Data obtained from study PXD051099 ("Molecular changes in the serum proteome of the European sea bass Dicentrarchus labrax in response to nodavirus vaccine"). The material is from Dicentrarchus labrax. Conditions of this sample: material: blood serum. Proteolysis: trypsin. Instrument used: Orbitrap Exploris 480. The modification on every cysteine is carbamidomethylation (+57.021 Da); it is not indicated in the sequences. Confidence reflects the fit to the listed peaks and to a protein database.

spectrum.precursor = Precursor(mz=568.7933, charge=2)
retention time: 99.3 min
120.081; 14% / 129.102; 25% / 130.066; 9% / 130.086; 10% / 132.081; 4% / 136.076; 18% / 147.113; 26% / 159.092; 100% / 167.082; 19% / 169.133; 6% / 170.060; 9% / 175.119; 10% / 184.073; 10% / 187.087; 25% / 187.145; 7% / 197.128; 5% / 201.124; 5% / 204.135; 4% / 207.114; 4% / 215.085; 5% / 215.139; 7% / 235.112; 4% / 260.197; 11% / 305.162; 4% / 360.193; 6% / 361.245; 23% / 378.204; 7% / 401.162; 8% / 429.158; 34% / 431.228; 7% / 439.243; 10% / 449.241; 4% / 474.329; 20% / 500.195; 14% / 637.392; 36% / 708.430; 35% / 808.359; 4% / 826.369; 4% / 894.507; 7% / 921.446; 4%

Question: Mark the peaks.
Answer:
mz,ion
147.11,y1+ +K
260.20,y2+ +I
361.25,y3+ +T
474.33,y4+ +I
637.39,y5+ +Y
708.43,y6+ +A
894.51,y7+ +W
429.16,b3+ +[Gln->pyro-Glu]-QMW
500.20,b4+ +A
129.10,y1-H2O+
130.09,y1-NH3+
439.24,y7-NH3++
215.09,a2+
401.16,a3+
187.15,int(IT-CO)
197.13,int(IT-H2O)
215.14,int(IT)
360.19,int(YIT-H2O)
378.20,int(YIT)
449.24,int(AYIT)
136.08,Y immonium
159.09,W immonium

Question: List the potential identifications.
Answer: [Gln->pyro-Glu]-QMWAYITIK - very strong, 99%

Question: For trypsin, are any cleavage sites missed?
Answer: It has none.